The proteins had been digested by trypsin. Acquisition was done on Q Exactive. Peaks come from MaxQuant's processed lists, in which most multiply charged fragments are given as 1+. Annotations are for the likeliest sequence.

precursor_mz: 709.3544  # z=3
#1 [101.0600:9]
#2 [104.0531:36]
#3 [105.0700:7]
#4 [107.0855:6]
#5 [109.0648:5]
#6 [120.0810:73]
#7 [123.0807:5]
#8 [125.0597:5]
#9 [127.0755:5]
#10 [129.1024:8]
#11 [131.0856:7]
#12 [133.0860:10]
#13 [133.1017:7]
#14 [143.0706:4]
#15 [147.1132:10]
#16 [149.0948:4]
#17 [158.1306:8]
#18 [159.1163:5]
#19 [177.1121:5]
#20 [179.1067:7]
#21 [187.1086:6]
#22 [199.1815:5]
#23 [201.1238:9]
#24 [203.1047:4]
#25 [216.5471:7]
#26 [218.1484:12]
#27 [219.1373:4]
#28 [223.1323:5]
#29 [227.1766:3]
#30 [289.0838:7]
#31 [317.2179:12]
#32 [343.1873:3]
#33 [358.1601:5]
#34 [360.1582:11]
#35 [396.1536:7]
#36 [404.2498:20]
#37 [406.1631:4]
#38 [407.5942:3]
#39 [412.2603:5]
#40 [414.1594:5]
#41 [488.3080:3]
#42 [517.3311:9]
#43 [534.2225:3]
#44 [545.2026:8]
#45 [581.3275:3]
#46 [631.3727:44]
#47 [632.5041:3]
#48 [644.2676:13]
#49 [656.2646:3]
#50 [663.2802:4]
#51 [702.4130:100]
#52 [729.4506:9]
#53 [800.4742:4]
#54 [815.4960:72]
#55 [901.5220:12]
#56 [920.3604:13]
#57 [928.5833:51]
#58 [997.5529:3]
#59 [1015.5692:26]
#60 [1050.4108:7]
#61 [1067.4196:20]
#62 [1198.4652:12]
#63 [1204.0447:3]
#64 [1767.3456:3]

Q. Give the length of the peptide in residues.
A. It contains 19 residues.

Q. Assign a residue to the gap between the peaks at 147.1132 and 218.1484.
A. gap=71.0352; residue=alanine (A); residue mass=71.0371

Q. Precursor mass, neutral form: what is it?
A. Multiplying (m/z − 1.00728) by 3 gives a neutral mass of 2125.041 Da.

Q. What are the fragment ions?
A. y1 +K at 147.1132, y2 +A at 218.1484, y3 +V at 317.2179, y4 +S at 404.2498, y5 +I at 517.3311, y6 +N at 631.3727, y7 +A at 702.4130, y8 +L at 815.4960, y9 +L at 928.5833, b8 at 920.3604, b9 +F at 1067.4196, b10 +M at 1198.4652, y1-H2O at 129.1024, y2-NH3 at 201.1238, b4-H2O at 414.1594, b5-H2O at 545.2026, b6-H2O at 644.2676, b9-NH3 at 1050.4108, a2 at 203.1047, int SV at 187.1086, int LL-CO at 199.1815, int LL at 227.1766, int VEE at 358.1601, int MVE at 360.1582, immonium M at 104.0531, immonium F at 120.0810

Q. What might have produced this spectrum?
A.
- ETNSMVEEFMLLANISVAK | 99%